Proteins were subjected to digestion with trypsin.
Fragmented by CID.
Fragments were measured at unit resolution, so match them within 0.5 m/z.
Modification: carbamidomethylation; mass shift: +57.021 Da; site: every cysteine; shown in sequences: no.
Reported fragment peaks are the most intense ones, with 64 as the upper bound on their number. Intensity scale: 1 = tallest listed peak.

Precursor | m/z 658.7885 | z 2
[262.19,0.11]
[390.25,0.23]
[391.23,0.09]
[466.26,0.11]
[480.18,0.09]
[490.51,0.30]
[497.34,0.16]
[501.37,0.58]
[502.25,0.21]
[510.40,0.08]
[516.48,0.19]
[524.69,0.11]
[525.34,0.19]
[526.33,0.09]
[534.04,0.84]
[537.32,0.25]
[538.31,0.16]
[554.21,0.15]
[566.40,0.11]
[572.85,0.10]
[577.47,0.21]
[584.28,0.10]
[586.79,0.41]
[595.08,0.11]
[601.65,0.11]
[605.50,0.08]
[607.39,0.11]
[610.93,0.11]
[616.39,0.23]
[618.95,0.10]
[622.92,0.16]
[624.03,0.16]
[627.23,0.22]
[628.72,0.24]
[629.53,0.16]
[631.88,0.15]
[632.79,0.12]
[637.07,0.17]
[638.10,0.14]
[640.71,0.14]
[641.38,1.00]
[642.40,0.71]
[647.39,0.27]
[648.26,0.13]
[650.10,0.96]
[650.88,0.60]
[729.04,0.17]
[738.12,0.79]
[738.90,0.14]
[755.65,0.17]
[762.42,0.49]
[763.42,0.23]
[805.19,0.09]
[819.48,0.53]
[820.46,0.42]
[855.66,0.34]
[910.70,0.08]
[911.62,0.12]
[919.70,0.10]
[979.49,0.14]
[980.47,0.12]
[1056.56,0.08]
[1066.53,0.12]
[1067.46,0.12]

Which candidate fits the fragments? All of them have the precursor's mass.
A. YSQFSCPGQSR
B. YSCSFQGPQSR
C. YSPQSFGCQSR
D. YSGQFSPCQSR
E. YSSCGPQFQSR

Select E (YSSCGPQFQSR). Matched b and y ions per candidate: 6 for A, 6 for B, 6 for C, 6 for D and 10 for E.

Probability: 99%
Peak assignments: 262.19 is y2, 390.25 is y3, 391.23 is y3 13C, 480.18 is b4-H2O, 490.51 is y8^2, 534.04 is y9^2, 537.32 is y4, 577.47 is y10^2, 647.39 is y5-H2O, 648.26 is y5-H2O 13C, 650.10 is parent-H2O^2, 762.42 is y6, 763.42 is y6 13C, 819.48 is y7, 979.49 is y8, 1066.53 is y9